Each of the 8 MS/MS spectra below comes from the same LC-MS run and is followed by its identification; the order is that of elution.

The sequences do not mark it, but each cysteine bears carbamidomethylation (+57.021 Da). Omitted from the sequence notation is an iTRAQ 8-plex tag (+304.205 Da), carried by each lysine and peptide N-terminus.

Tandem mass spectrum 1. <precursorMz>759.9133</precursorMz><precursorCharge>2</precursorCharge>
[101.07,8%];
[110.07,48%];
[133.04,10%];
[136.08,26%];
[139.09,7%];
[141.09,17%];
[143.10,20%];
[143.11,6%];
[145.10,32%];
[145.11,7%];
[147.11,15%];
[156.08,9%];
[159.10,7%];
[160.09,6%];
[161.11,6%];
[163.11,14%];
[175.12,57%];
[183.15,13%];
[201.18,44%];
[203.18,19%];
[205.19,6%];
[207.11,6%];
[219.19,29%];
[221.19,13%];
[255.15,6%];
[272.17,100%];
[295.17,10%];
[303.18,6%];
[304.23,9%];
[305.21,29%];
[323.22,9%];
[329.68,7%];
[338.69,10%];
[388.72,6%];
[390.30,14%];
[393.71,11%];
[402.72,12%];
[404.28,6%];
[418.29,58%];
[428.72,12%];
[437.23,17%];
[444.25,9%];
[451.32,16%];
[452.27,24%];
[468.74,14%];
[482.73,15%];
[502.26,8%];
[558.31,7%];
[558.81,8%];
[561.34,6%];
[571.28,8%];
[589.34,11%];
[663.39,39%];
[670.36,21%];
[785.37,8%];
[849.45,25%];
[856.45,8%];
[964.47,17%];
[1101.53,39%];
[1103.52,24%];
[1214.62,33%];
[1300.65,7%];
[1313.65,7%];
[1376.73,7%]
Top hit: IHDADFLVER (confidence 99%)
Protein match: Aspartate--tRNA ligase, cytoplasmic (C7M84_003516, A0A3R7PNN1)
Protein positions: 350-359
Precursor neutral mass: 1517.812 Da
Order not fixed by the main ion series: A4-D5, V8-E9
Annotation:
[101.07,8%] [?];
[110.07,48%] [Imm-H];
[133.04,10%] [?];
[136.08,26%] [?];
[139.09,7%] [?];
[141.09,17%] [?];
[143.10,20%] [?];
[143.11,6%] [?];
[145.10,32%] [?];
[145.11,7%] [?];
[147.11,15%] [?];
[156.08,9%] [?];
[159.10,7%] [?];
[160.09,6%] [?];
[161.11,6%] [?];
[163.11,14%] [?];
[175.12,57%] [y1+];
[183.15,13%] [?];
[201.18,44%] [?];
[203.18,19%] [?];
[205.19,6%] [?];
[207.11,6%] [?];
[219.19,29%] [?];
[221.19,13%] [?];
[255.15,6%] [?];
[272.17,100%] [?];
[295.17,10%] [?];
[303.18,6%] [?];
[304.23,9%] [?];
[305.21,29%] [?];
[323.22,9%] [?];
[329.68,7%] [?];
[338.69,10%] [?];
[388.72,6%] [?];
[390.30,14%] [a1+];
[393.71,11%] [?];
[402.72,12%] [?];
[404.28,6%] [?];
[418.29,58%] [b1+];
[428.72,12%] [b5++];
[437.23,17%] [?];
[444.25,9%] [?];
[451.32,16%] [?];
[452.27,24%] [?];
[468.74,14%] [?];
[482.73,15%] [y8++];
[502.26,8%] [b6++];
[558.31,7%] [?];
[558.81,8%] [b7++];
[561.34,6%] [?];
[571.28,8%] [?];
[589.34,11%] [?];
[663.39,39%] [y5+];
[670.36,21%] [?];
[785.37,8%] [?];
[849.45,25%] [y7+];
[856.45,8%] [b5+];
[964.47,17%] [y8+];
[1101.53,39%] [y9+];
[1103.52,24%] [?];
[1214.62,33%] [?];
[1300.65,7%] [?];
[1313.65,7%] [?];
[1376.73,7%] [?]

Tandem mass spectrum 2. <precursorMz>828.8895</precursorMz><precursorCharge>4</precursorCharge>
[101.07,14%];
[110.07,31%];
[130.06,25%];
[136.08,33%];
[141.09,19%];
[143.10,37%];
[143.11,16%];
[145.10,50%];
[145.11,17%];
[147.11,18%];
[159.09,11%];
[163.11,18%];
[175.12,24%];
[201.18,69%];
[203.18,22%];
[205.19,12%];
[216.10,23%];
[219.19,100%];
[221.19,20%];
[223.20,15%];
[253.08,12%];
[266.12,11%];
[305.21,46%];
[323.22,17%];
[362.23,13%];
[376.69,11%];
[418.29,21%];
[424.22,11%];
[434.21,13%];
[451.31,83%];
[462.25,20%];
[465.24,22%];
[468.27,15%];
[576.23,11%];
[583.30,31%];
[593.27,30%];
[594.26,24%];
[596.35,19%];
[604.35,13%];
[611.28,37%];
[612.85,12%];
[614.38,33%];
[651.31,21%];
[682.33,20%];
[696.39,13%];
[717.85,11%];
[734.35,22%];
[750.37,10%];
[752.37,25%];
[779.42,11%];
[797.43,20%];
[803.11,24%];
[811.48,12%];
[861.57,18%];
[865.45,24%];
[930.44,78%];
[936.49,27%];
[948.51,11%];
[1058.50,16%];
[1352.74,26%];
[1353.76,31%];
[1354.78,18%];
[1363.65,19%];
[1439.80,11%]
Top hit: CWTLASQQDTGYYAPAHQPGAAGDWTR (confidence 90%)
Precursor neutral mass: 3311.529 Da
Order not fixed by the main ion series: S6-Y13, P15-H17, P19-D24, W25-T26
Annotation:
[101.07,14%] [Imm-Q];
[110.07,31%] [Imm-H];
[130.06,25%] [?];
[136.08,33%] [Imm-Y];
[141.09,19%] [?];
[143.10,37%] [?];
[143.11,16%] [?];
[145.10,50%] [?];
[145.11,17%] [?];
[147.11,18%] [?];
[159.09,11%] [Imm-W];
[163.11,18%] [?];
[175.12,24%] [y1+];
[201.18,69%] [?];
[203.18,22%] [?];
[205.19,12%] [?];
[216.10,23%] [?];
[219.19,100%] [?];
[221.19,20%] [?];
[223.20,15%] [?];
[253.08,12%] [?];
[266.12,11%] [?];
[305.21,46%] [?];
[323.22,17%] [?];
[362.23,13%] [?];
[376.69,11%] [?];
[418.29,21%] [?];
[424.22,11%] [?];
[434.21,13%] [internal PAHQ];
[451.31,83%] [?];
[462.25,20%] [y3+];
[465.24,22%] [b1+];
[468.27,15%] [?];
[576.23,11%] [?];
[583.30,31%] [?];
[593.27,30%] [?];
[594.26,24%] [?];
[596.35,19%] [?];
[604.35,13%] [?];
[611.28,37%] [?];
[612.85,12%] [?];
[614.38,33%] [?];
[651.31,21%] [b2+];
[682.33,20%] [y13++];
[696.39,13%] [?];
[717.85,11%] [y14++];
[734.35,22%] [b3-H2O+];
[750.37,10%] [?];
[752.37,25%] [b3+];
[779.42,11%] [?];
[797.43,20%] [?];
[803.11,24%] [?];
[811.48,12%] [?];
[861.57,18%] [?];
[865.45,24%] [b4+];
[930.44,78%] [y9+];
[936.49,27%] [b5+];
[948.51,11%] [?];
[1058.50,16%] [y10+];
[1352.74,26%] [?];
[1353.76,31%] [?];
[1354.78,18%] [?];
[1363.65,19%] [y13+];
[1439.80,11%] [?]

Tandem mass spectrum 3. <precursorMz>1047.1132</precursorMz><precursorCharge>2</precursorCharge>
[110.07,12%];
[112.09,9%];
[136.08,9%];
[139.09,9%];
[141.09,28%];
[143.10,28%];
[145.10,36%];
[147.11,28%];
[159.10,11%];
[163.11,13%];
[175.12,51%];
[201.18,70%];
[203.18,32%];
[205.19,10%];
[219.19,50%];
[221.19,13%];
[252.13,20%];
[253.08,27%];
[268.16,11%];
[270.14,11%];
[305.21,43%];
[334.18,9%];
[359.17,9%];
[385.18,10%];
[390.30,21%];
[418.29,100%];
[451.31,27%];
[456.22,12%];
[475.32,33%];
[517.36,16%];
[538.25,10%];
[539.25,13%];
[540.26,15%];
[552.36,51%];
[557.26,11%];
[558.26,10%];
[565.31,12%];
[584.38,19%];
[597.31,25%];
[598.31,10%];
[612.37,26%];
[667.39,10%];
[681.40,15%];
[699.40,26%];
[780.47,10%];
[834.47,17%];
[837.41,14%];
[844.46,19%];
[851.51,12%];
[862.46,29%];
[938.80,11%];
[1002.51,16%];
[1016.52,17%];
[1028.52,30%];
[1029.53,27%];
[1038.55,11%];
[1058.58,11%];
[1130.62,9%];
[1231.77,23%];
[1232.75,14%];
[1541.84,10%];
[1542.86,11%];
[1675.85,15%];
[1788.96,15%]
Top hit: IGHSYPVAIALDTK (confidence 99%)
Precursor neutral mass: 2092.212 Da
Order not fixed by the main ion series: P6-V7
Annotation:
[110.07,12%] [Imm-H];
[112.09,9%] [?];
[136.08,9%] [Imm-Y];
[139.09,9%] [?];
[141.09,28%] [?];
[143.10,28%] [?];
[145.10,36%] [?];
[147.11,28%] [?];
[159.10,11%] [?];
[163.11,13%] [?];
[175.12,51%] [?];
[201.18,70%] [?];
[203.18,32%] [?];
[205.19,10%] [?];
[219.19,50%] [?];
[221.19,13%] [?];
[252.13,20%] [?];
[253.08,27%] [?];
[268.16,11%] [internal PVA];
[270.14,11%] [?];
[305.21,43%] [?];
[334.18,9%] [?];
[359.17,9%] [?];
[385.18,10%] [?];
[390.30,21%] [a1+];
[418.29,100%] [b1+];
[451.31,27%] [y1+];
[456.22,12%] [?];
[475.32,33%] [b2+];
[517.36,16%] [?];
[538.25,10%] [?];
[539.25,13%] [?];
[540.26,15%] [?];
[552.36,51%] [y2+];
[557.26,11%] [?];
[558.26,10%] [?];
[565.31,12%] [b8++];
[584.38,19%] [a3+];
[597.31,25%] [?];
[598.31,10%] [?];
[612.37,26%] [b3+];
[667.39,10%] [y3+];
[681.40,15%] [b4-H2O+];
[699.40,26%] [b4+];
[780.47,10%] [y4+];
[834.47,17%] [y5-NH3+];
[837.41,14%] [?];
[844.46,19%] [b5-H2O+];
[851.51,12%] [y5+];
[862.46,29%] [b5+];
[938.80,11%] [?];
[1002.51,16%] [?];
[1016.52,17%] [?];
[1028.52,30%] [?];
[1029.53,27%] [?];
[1038.55,11%] [?];
[1058.58,11%] [b7+];
[1130.62,9%] [?];
[1231.77,23%] [?];
[1232.75,14%] [?];
[1541.84,10%] [b12+];
[1542.86,11%] [?];
[1675.85,15%] [?];
[1788.96,15%] [?]

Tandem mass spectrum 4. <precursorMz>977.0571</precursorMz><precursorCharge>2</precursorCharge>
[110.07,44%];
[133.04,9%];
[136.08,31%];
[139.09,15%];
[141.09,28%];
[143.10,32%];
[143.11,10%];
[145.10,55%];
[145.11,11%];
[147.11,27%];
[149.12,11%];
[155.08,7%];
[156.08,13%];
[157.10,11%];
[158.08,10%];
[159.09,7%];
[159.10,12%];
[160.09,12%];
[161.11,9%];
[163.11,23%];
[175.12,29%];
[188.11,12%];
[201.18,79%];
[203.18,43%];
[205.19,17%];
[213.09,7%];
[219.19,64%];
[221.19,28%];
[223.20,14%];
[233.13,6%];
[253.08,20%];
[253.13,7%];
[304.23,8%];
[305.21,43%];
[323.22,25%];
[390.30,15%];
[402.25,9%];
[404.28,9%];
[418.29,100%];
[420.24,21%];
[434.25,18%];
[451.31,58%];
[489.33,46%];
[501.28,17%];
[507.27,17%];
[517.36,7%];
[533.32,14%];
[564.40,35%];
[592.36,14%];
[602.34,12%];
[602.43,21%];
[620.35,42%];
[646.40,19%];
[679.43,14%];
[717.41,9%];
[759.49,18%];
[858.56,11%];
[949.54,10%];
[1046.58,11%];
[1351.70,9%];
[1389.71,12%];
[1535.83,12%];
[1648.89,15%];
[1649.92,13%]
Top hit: IAISNQDLDDLK (confidence 99%)
Protein match: Epoxide hydrolase (C7M84_013199, A0A3R7M6S0)
Protein positions: 61-72
Precursor neutral mass: 1952.100 Da
Order not fixed by the main ion series: S4-D7, L8-D9
Annotation:
[110.07,44%] [?];
[133.04,9%] [?];
[136.08,31%] [?];
[139.09,15%] [?];
[141.09,28%] [?];
[143.10,32%] [?];
[143.11,10%] [?];
[145.10,55%] [?];
[145.11,11%] [?];
[147.11,27%] [?];
[149.12,11%] [?];
[155.08,7%] [?];
[156.08,13%] [?];
[157.10,11%] [?];
[158.08,10%] [?];
[159.09,7%] [?];
[159.10,12%] [?];
[160.09,12%] [?];
[161.11,9%] [?];
[163.11,23%] [?];
[175.12,29%] [?];
[188.11,12%] [?];
[201.18,79%] [?];
[203.18,43%] [?];
[205.19,17%] [?];
[213.09,7%] [?];
[219.19,64%] [?];
[221.19,28%] [?];
[223.20,14%] [?];
[233.13,6%] [?];
[253.08,20%] [?];
[253.13,7%] [?];
[304.23,8%] [?];
[305.21,43%] [?];
[323.22,25%] [?];
[390.30,15%] [a1+];
[402.25,9%] [?];
[404.28,9%] [?];
[418.29,100%] [b1+];
[420.24,21%] [?];
[434.25,18%] [?];
[451.31,58%] [y1+];
[489.33,46%] [b2+];
[501.28,17%] [?];
[507.27,17%] [?];
[517.36,7%] [?];
[533.32,14%] [?];
[564.40,35%] [y2+];
[592.36,14%] [?];
[602.34,12%] [?];
[602.43,21%] [?];
[620.35,42%] [?];
[646.40,19%] [?];
[679.43,14%] [y3+];
[717.41,9%] [?];
[759.49,18%] [?];
[858.56,11%] [?];
[949.54,10%] [?];
[1046.58,11%] [b7+];
[1351.70,9%] [y9+];
[1389.71,12%] [b10+];
[1535.83,12%] [y11+];
[1648.89,15%] [?];
[1649.92,13%] [?]

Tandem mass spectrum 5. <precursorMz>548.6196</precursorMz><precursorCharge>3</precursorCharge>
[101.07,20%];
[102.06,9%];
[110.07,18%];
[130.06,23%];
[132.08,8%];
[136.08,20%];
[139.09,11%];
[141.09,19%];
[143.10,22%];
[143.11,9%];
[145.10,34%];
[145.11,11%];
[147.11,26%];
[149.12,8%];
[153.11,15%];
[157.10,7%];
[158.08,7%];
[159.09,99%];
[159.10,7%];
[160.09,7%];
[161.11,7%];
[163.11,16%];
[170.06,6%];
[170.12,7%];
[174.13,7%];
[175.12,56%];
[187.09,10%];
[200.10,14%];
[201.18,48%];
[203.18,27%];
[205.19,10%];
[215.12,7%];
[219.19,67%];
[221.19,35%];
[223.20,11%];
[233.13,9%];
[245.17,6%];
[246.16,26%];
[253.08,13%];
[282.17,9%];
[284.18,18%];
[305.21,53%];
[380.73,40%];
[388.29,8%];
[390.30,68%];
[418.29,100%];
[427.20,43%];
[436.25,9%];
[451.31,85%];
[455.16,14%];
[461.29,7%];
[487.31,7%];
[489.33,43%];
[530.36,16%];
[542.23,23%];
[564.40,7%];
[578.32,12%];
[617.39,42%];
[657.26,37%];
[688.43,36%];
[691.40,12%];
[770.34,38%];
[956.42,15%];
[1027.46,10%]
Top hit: IAQAWLDDHDR (confidence 99%)
Protein match: Putative aldehyde dehydrogenase 5, mitochondrial-like (C7M84_002803, A0A423TPV3)
Protein positions: 33-43
Precursor neutral mass: 1642.837 Da
Order not fixed by the main ion series: H9-D10
Annotation:
[101.07,20%] [Imm-Q];
[102.06,9%] [?];
[110.07,18%] [Imm-H];
[130.06,23%] [?];
[132.08,8%] [?];
[136.08,20%] [?];
[139.09,11%] [?];
[141.09,19%] [?];
[143.10,22%] [?];
[143.11,9%] [?];
[145.10,34%] [?];
[145.11,11%] [?];
[147.11,26%] [?];
[149.12,8%] [?];
[153.11,15%] [?];
[157.10,7%] [?];
[158.08,7%] [?];
[159.09,99%] [Imm-W];
[159.10,7%] [?];
[160.09,7%] [?];
[161.11,7%] [?];
[163.11,16%] [?];
[170.06,6%] [?];
[170.12,7%] [?];
[174.13,7%] [?];
[175.12,56%] [y1+];
[187.09,10%] [?];
[200.10,14%] [internal AQ];
[201.18,48%] [?];
[203.18,27%] [?];
[205.19,10%] [?];
[215.12,7%] [?];
[219.19,67%] [?];
[221.19,35%] [?];
[223.20,11%] [?];
[233.13,9%] [?];
[245.17,6%] [?];
[246.16,26%] [?];
[253.08,13%] [?];
[282.17,9%] [?];
[284.18,18%] [?];
[305.21,53%] [?];
[380.73,40%] [?];
[388.29,8%] [?];
[390.30,68%] [a1+];
[418.29,100%] [b1+];
[427.20,43%] [y3+];
[436.25,9%] [?];
[451.31,85%] [?];
[455.16,14%] [?];
[461.29,7%] [?];
[487.31,7%] [?];
[489.33,43%] [b2+];
[530.36,16%] [?];
[542.23,23%] [y4+];
[564.40,7%] [?];
[578.32,12%] [?];
[617.39,42%] [b3+];
[657.26,37%] [y5+];
[688.43,36%] [b4+];
[691.40,12%] [?];
[770.34,38%] [y6+];
[956.42,15%] [y7+];
[1027.46,10%] [y8+]

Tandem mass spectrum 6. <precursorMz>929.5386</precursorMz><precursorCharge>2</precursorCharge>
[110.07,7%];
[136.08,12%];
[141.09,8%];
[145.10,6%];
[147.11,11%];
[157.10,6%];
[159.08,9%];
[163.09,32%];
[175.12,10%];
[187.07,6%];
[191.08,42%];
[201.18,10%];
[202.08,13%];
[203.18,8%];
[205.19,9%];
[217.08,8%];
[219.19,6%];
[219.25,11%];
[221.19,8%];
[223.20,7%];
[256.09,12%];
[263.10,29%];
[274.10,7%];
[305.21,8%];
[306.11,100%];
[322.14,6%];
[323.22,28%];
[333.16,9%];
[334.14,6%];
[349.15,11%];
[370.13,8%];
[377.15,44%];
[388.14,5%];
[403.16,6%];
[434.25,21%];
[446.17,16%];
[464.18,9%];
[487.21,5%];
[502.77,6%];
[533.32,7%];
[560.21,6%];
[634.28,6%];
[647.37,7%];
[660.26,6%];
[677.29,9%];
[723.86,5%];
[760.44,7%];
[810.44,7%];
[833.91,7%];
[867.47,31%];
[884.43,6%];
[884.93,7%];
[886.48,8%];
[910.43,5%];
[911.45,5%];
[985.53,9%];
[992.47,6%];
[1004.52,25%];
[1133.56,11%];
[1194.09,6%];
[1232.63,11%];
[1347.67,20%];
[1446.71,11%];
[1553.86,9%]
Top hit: EVNLIVTVGGTGAAPR (confidence 90%)
Protein match: Gephyrin (C7M84_002958, A0A3R7SWB1)
Protein positions: 67-82
Precursor neutral mass: 1857.063 Da
Order not fixed by the main ion series: T7-P15
Annotation:
[110.07,7%] [?];
[136.08,12%] [?];
[141.09,8%] [?];
[145.10,6%] [?];
[147.11,11%] [?];
[157.10,6%] [?];
[159.08,9%] [?];
[163.09,32%] [?];
[175.12,10%] [y1+];
[187.07,6%] [?];
[191.08,42%] [?];
[201.18,10%] [?];
[202.08,13%] [?];
[203.18,8%] [?];
[205.19,9%] [?];
[217.08,8%] [?];
[219.19,6%] [?];
[219.25,11%] [?];
[221.19,8%] [?];
[223.20,7%] [?];
[256.09,12%] [?];
[263.10,29%] [?];
[274.10,7%] [?];
[305.21,8%] [whole tag];
[306.11,100%] [?];
[322.14,6%] [?];
[323.22,28%] [?];
[333.16,9%] [?];
[334.14,6%] [?];
[349.15,11%] [?];
[370.13,8%] [?];
[377.15,44%] [?];
[388.14,5%] [?];
[403.16,6%] [?];
[434.25,21%] [b1+];
[446.17,16%] [?];
[464.18,9%] [?];
[487.21,5%] [?];
[502.77,6%] [?];
[533.32,7%] [b2+];
[560.21,6%] [?];
[634.28,6%] [?];
[647.37,7%] [b3+];
[660.26,6%] [?];
[677.29,9%] [?];
[723.86,5%] [?];
[760.44,7%] [b4+];
[810.44,7%] [?];
[833.91,7%] [?];
[867.47,31%] [?];
[884.43,6%] [?];
[884.93,7%] [?];
[886.48,8%] [y10+];
[910.43,5%] [?];
[911.45,5%] [?];
[985.53,9%] [y11+];
[992.47,6%] [?];
[1004.52,25%] [?];
[1133.56,11%] [?];
[1194.09,6%] [?];
[1232.63,11%] [?];
[1347.67,20%] [?];
[1446.71,11%] [?];
[1553.86,9%] [?]

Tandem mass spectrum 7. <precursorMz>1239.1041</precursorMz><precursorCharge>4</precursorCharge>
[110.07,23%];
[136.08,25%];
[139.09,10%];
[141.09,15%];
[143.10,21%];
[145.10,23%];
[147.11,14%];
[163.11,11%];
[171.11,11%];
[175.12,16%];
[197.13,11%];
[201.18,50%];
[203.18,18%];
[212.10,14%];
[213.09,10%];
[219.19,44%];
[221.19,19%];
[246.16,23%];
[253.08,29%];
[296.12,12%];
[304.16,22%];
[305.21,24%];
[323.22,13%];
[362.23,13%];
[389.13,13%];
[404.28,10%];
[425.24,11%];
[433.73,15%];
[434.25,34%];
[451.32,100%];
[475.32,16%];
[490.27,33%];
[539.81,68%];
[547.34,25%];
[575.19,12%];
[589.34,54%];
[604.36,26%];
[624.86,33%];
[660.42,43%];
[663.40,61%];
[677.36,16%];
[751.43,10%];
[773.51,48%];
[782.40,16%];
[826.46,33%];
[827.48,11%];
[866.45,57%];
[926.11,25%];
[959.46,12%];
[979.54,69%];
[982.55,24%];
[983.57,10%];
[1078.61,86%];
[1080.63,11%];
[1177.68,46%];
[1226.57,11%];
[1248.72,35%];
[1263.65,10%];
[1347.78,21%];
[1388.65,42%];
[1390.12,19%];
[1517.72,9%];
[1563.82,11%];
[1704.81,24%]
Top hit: GLEFDLVVAVTDGDADSAVPNLHENTEYNHYGSHGVYPDK (confidence 90%)
Precursor neutral mass: 4952.387 Da
Order not fixed by the main ion series: T11-N29, H30-Y31, G32-H34, G35-V36, P38-D39
Annotation:
[110.07,23%] [Imm-H];
[136.08,25%] [Imm-Y];
[139.09,10%] [?];
[141.09,15%] [?];
[143.10,21%] [?];
[145.10,23%] [?];
[147.11,14%] [?];
[163.11,11%] [?];
[171.11,11%] [internal VA];
[175.12,16%] [?];
[197.13,11%] [internal VP];
[201.18,50%] [?];
[203.18,18%] [?];
[212.10,14%] [internal PN];
[213.09,10%] [internal PD];
[219.19,44%] [?];
[221.19,19%] [?];
[246.16,23%] [?];
[253.08,29%] [?];
[296.12,12%] [?];
[304.16,22%] [?];
[305.21,24%] [?];
[323.22,13%] [?];
[362.23,13%] [b1+];
[389.13,13%] [internal TDGD];
[404.28,10%] [?];
[425.24,11%] [?];
[433.73,15%] [?];
[434.25,34%] [?];
[451.32,100%] [y1+];
[475.32,16%] [b2+];
[490.27,33%] [?];
[539.81,68%] [?];
[547.34,25%] [?];
[575.19,12%] [?];
[589.34,54%] [?];
[604.36,26%] [b3+];
[624.86,33%] [?];
[660.42,43%] [?];
[663.40,61%] [y3+];
[677.36,16%] [?];
[751.43,10%] [b4+];
[773.51,48%] [?];
[782.40,16%] [y11++];
[826.46,33%] [y4+];
[827.48,11%] [?];
[866.45,57%] [b5+];
[926.11,25%] [?];
[959.46,12%] [?];
[979.54,69%] [b6+];
[982.55,24%] [y6+];
[983.57,10%] [?];
[1078.61,86%] [b7+];
[1080.63,11%] [?];
[1177.68,46%] [b8+];
[1226.57,11%] [?];
[1248.72,35%] [b9+];
[1263.65,10%] [y9+];
[1347.78,21%] [b10+];
[1388.65,42%] [?];
[1390.12,19%] [?];
[1517.72,9%] [?];
[1563.82,11%] [?];
[1704.81,24%] [?]

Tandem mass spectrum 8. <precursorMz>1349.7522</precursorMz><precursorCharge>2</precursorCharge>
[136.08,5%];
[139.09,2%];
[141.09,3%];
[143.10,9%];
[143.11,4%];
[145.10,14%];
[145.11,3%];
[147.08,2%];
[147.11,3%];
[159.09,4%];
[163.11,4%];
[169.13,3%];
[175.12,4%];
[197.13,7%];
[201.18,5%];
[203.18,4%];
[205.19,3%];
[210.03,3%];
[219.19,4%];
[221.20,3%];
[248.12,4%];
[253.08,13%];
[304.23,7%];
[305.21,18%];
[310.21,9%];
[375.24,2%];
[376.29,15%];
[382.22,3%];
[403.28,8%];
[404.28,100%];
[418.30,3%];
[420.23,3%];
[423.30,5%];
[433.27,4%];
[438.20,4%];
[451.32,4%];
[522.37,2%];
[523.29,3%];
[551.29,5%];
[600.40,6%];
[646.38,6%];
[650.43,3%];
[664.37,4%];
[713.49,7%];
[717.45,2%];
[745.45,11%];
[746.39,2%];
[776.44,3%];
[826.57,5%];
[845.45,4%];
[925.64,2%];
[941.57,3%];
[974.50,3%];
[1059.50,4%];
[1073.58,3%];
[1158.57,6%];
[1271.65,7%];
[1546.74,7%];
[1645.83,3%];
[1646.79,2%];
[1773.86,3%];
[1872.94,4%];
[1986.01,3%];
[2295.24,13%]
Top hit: VPVIIVQVSEQEVEVNAGETVR (confidence 99%)
Protein match: Putative basement membrane-specific heparan sulfate proteoglycan core protein isoform X11 (C7M84_005268, A0A3R7SUV3)
Protein positions: 812-833
Precursor neutral mass: 2697.490 Da
Order not fixed by the main ion series: P2-V3, S9-E12, N16-E19, T20-V21
Annotation:
[136.08,5%] [?];
[139.09,2%] [?];
[141.09,3%] [?];
[143.10,9%] [?];
[143.11,4%] [?];
[145.10,14%] [?];
[145.11,3%] [?];
[147.08,2%] [?];
[147.11,3%] [?];
[159.09,4%] [?];
[163.11,4%] [?];
[169.13,3%] [internal PV-CO];
[175.12,4%] [y1+];
[197.13,7%] [internal PV];
[201.18,5%] [?];
[203.18,4%] [?];
[205.19,3%] [?];
[210.03,3%] [?];
[219.19,4%] [?];
[221.20,3%] [?];
[248.12,4%] [?];
[253.08,13%] [?];
[304.23,7%] [?];
[305.21,18%] [?];
[310.21,9%] [internal PVI];
[375.24,2%] [y3+];
[376.29,15%] [a1+];
[382.22,3%] [?];
[403.28,8%] [?];
[404.28,100%] [b1+];
[418.30,3%] [?];
[420.23,3%] [?];
[423.30,5%] [internal PVII];
[433.27,4%] [?];
[438.20,4%] [?];
[451.32,4%] [?];
[522.37,2%] [internal PVIIV];
[523.29,3%] [?];
[551.29,5%] [?];
[600.40,6%] [b3+];
[646.38,6%] [?];
[650.43,3%] [internal PVIIVQ];
[664.37,4%] [?];
[713.49,7%] [b4+];
[717.45,2%] [?];
[745.45,11%] [?];
[746.39,2%] [y7+];
[776.44,3%] [?];
[826.57,5%] [b5+];
[845.45,4%] [y8+];
[925.64,2%] [b6+];
[941.57,3%] [?];
[974.50,3%] [y9+];
[1059.50,4%] [?];
[1073.58,3%] [y10+];
[1158.57,6%] [?];
[1271.65,7%] [?];
[1546.74,7%] [y14+];
[1645.83,3%] [y15+];
[1646.79,2%] [?];
[1773.86,3%] [y16+];
[1872.94,4%] [y17+];
[1986.01,3%] [y18+];
[2295.24,13%] [y21+]

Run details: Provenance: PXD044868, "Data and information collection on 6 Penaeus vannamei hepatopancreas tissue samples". The biological source of the sample is Penaeus vannamei. Sample details: material: hepatopancreas; treatment: white spot syndrome virus infection; time: 12 h post infection. Digestion protease: trypsin. Instrument = Q Exactive HF.